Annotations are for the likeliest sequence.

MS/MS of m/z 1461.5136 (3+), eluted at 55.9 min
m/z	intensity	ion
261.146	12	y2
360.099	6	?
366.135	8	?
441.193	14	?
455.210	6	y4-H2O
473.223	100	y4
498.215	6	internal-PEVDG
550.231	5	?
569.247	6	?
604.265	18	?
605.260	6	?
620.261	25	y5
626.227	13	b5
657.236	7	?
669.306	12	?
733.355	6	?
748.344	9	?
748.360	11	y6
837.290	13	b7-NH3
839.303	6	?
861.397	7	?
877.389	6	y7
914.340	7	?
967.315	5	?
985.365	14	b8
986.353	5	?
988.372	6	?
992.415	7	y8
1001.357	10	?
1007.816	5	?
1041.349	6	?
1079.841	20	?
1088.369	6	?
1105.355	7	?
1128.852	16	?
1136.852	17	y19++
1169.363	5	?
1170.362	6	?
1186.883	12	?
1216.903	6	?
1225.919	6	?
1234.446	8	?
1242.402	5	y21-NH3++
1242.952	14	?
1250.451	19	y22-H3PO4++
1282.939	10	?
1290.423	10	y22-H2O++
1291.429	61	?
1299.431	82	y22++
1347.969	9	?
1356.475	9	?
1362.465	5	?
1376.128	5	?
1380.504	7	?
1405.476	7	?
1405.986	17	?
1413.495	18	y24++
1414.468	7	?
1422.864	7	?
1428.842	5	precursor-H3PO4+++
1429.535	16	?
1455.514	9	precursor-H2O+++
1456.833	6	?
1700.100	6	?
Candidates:
* FSEMMNNMGGDEDVDLPEVDGADDDS(ph)QDS(ph)DDEKM(ox)PDLE - strong
Modified residues: phosphorylation on S26, phosphorylation on S29 and oxidation on M34 | Elemental formula: C167H254N42O84P2S4 | Calculated monoisotopic mass: 4381.5253 Da | Share of listed intensity explained: 47% | Bond coverage: 11 of 37 | Measured neutral mass: 4381.519 Da | Stretches of unproven order: F1-M5, N6-M8, G9-V14, D15-L16, P17-V19, D20-D30, P35-D36, L37-E38

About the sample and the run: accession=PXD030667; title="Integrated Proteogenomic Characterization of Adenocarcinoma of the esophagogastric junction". The sample analysed here came from Homo sapiens. The sample was digested using trypsin. Which instrument? autoflex.